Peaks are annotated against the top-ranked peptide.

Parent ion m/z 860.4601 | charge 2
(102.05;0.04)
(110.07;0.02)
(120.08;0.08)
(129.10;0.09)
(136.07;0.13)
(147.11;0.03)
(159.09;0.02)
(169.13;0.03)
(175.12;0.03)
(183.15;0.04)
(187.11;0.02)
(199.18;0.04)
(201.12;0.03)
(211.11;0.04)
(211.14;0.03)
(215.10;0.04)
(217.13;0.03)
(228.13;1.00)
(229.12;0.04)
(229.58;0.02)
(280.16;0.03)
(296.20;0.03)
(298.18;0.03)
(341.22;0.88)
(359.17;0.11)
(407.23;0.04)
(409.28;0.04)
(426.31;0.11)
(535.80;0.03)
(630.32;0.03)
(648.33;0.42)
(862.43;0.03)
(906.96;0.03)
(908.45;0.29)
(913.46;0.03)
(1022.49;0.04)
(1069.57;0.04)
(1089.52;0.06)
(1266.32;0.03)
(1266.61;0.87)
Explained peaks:
- y1, 147.11
- y3, 407.23
- y6, 648.33
- y8, 908.45
- y9, 1022.49
- y11, 1266.61
- b2, 228.13
- b3, 341.22
- y1-18, 129.10
- y6-18, 630.32
- b2-17, 211.11
- IP-28 internal, 183.15
- IP internal, 211.14
- PFN internal, 359.17
- immonium F, 120.08
- immonium Y, 136.07
Proposed sequence: INLIPFNPYPGSPYK [99%]
PTMs: none
Chemical formula: C84H122N18O21
Monoisotopic mass: 1718.9032 Da
Cleavages seen: 8 of 14
Protein match: Dual-specificity RNA methyltransferase RlmN (rlmN, Q9KTX3)
Precursor neutral mass: 1718.906 Da
Order not shown by the fragments: I1-N2, P5-F6, P8-Y9, P10-S12, P13-Y14

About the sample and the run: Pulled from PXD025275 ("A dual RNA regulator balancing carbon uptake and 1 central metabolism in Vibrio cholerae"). The specimen is from Vibrio cholerae O1 biovar El Tor str. N16961. Recorded for this sample: material: cell lysate immunoprecipitate; genotype: wild type with SPA-tagged vcdP over-expression plasmid; treatment: anti-FLAG pull-down; medium: LB; time: mid-log phase. Cleavage enzyme: trypsin. MS/MS on Q Exactive Plus, fragmentation by HCD.